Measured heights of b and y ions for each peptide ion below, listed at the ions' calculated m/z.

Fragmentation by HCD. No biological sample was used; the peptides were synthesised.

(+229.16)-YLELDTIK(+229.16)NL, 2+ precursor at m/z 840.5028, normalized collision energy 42
393.2336 999 b1
506.3176 440 b2
603.4027 460 y3
635.3602 649 b3
716.4868 90 y4
717.9341 70 b8 2+
748.4443 190 b4
774.9555 20 b9 2+
817.5345 200 y5
863.4712 649 b5
932.5614 90 y6
964.5189 230 b6
1045.6455 70 y7
1077.6029 80 b7
1174.6881 50 y8
1287.7721 40 y9

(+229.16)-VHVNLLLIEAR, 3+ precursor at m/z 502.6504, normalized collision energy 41
175.1190 210 y1
233.6524 260 b2 2+
246.1561 400 y2
283.1866 160 b3 2+
329.2386 400 b1
340.2081 999 b4 2+
375.1987 100 y3
396.7501 150 b5 2+
466.2975 999 b2
488.2827 220 y4
565.3660 140 b3
566.3762 30 b8 2+
601.3668 390 y5
679.4089 170 b4
714.4509 210 y6
792.4929 40 b5
827.5349 70 y7
941.5778 60 y8

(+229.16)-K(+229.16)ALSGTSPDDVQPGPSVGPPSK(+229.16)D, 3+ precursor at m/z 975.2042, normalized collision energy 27
386.7238 90 y5 2+
415.2345 10 y6 2+
491.3027 10 y2
508.8289 20 b6 2+
552.3448 60 b7 2+
556.8111 110 y9 2+
585.3218 30 y10 2+
587.4281 20 b1
633.8482 999 y11 2+
658.3847 90 b9 2+
675.3875 40 y4
697.8775 60 y12 2+
715.8982 310 b10 2+
765.4324 200 b11 2+
771.5493 10 b3
772.4402 160 y5
829.4617 829 y6
877.9881 20 b13 2+
906.4988 40 b14 2+
910.9650 10 y16 2+
928.5301 30 y7
998.5412 10 b16 2+
1016.6505 10 b6
1048.0754 30 b17 2+
1076.5862 20 b18 2+
1103.6825 30 b7
1112.6149 40 y9
1169.6364 30 y10
1266.6891 160 y11
1430.7892 10 b10
1657.9161 10 b12